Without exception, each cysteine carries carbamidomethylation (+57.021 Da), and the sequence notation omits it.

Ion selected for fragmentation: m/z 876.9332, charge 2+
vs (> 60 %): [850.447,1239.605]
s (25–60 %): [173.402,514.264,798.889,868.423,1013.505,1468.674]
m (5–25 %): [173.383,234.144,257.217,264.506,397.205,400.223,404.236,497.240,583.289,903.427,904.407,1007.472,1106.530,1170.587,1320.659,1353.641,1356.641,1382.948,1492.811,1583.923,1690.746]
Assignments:
  234.144 y2
  397.205 y3
  400.223 b4
  497.240 b5-NH3
  514.264 b5
  583.289 y4
  798.889 y13++
  850.447 y7
  868.423 parent-NH3++
  903.427 b8
  1013.505 y8
  1170.587 b11
  1239.605 y10
  1353.641 y11
  1356.641 b12
  1468.674 y12
Potential peptides:
  GVKDNPEYPGLWYSK: very strong
Formula: C82H117N19O24 | Monoisotopic mass: 1751.8519 Da | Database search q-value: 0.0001 | From protein: SPBc2 prophage-derived glycosyltransferase SunS (sunS1, A0A0D8FWE2) | Residues: 370-384 | Neutral mass: 1751.852 Da

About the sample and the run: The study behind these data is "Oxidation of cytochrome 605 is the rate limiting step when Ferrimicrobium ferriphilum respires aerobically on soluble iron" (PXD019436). This one is from Ferrimicrobium acidiphilum DSM 19497. Cells lysed in 1% SDS with sonication, reduced with TCEP, alkylated with iodoacetamide, chloroform-methanol precipitated, trypsin digested, SepPak cleaned, basic reverse phase fractionated into 12 fractions; nano C18 LC on Orbitrap Fusion, DDA HCD. Proteins were subjected to digestion with trypsin. The mass spectrometer used was Orbitrap Fusion, with HCD as the fragmentation method.